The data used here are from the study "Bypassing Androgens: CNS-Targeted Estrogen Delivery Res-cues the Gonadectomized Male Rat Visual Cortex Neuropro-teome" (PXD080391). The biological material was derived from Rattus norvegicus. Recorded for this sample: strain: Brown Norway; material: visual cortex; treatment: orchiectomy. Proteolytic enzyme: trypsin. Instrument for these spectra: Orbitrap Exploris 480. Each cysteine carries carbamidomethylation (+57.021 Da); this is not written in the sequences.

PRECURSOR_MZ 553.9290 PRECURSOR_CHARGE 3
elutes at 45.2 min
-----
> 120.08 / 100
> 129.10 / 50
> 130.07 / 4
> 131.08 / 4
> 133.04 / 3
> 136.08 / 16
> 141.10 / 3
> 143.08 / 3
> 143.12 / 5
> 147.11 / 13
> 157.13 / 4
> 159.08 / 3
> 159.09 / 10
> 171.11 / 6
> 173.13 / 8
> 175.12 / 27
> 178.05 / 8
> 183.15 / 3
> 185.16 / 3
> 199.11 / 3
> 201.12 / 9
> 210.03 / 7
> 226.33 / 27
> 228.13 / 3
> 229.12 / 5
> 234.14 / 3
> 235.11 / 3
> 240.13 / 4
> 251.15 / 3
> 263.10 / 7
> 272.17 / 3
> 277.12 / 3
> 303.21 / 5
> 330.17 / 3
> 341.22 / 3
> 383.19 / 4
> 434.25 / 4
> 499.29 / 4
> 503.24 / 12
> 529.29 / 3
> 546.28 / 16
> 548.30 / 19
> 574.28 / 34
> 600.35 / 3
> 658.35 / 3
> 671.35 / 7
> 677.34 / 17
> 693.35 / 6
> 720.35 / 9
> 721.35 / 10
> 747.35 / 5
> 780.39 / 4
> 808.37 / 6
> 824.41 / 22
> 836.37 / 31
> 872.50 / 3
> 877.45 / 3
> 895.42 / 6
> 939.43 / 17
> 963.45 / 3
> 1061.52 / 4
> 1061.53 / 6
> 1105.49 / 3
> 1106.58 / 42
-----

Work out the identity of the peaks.
120.08 [imm(F)], 574.28 [b6], 836.37 [b8], 175.12 [y1], 824.41 [y6], 548.30 [y4], 677.34 [y5], 939.43 [y7], 546.28 [a6], 503.24 [b5], 721.35 [b7], 263.10 [int FD], 693.35 [a7], 808.37 [a8], 303.21 [y2], 434.25 [y3], 131.08 [int SA-CO], 235.11 [int FD-CO], 159.08 [int SA], 277.12 [int FE], 330.17 [y5-H2O²⁺]

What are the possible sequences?
  RMAGSAFDFENMKR: 0.99

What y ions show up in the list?
y1, y2, y3, y4, y5, y6 and y7.